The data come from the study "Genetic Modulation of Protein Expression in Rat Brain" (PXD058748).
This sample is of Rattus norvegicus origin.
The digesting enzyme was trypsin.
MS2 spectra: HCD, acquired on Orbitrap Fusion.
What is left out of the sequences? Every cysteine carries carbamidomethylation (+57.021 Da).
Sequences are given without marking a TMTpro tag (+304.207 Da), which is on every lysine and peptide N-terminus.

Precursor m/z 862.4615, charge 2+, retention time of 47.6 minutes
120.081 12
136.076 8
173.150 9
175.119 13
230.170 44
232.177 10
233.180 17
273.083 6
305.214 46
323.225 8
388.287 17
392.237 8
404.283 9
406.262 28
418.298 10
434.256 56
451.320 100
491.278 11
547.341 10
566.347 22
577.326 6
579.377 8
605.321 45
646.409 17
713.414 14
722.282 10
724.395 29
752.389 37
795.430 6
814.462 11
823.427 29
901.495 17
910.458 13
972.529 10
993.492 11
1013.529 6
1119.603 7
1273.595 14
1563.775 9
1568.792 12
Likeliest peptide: EGNFASTFDK (confidence 99%)
Modifications: only the fixed ones; Explained intensity: 70%; Backbone bonds with an ion: 9 of 9; Protein: Protein Z-dependent protease inhibitor (Serpina10, Q62975); Location: 264-273; Residues whose order the peaks leave open: none
Explained peaks: imm F at 120.081, cleaved tag at 305.214, a1 at 406.262, b1 at 434.256, y1 at 451.320, b2 at 491.278, y2 at 566.347, a3 at 577.326, b3 at 605.321, y3 at 713.414, a4 at 724.395, b4 at 752.389, a5 at 795.430, y4 at 814.462, b5 at 823.427, y5 at 901.495, b6 at 910.458, y6 at 972.529, b7-H2O at 993.492, y7 at 1119.603, b9 at 1273.595